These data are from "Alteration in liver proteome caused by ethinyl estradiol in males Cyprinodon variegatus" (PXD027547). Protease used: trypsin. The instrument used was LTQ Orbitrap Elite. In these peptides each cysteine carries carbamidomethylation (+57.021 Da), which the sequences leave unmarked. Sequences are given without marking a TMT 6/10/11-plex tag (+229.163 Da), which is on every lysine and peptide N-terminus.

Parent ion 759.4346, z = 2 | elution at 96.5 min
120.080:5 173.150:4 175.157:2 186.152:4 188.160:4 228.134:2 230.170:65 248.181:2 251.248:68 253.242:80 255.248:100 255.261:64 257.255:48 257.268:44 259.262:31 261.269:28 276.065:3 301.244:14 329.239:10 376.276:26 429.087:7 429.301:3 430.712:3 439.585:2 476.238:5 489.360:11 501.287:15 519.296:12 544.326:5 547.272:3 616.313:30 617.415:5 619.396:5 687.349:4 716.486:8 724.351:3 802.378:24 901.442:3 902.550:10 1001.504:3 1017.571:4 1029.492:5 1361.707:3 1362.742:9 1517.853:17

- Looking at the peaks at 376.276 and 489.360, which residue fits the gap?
  The difference is 113.084, which corresponds to leucine or isoleucine (L/I), residue mass 113.084.

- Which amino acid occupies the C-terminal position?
  Lysine, symbol K.

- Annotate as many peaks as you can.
  y1 +K (376.276), y2 +I (489.360), y3 +Q (617.415), y4 +V (716.486), y6 +AD (902.550), y7 +N[+0.9840] (1017.571), b1 +V (329.239), b3 +GD (501.287), b4 +N[+0.9840] (616.313), b5 +A (687.349), b6 +D (802.378), b7 +V (901.442), a1 (301.244), prec (1517.853), cleaved tag (230.170)

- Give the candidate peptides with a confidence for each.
  VGDN[+0.9840]ADVQIK
Confidence: 99%

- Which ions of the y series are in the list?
  y1, y2, y3, y4, y6 and y7.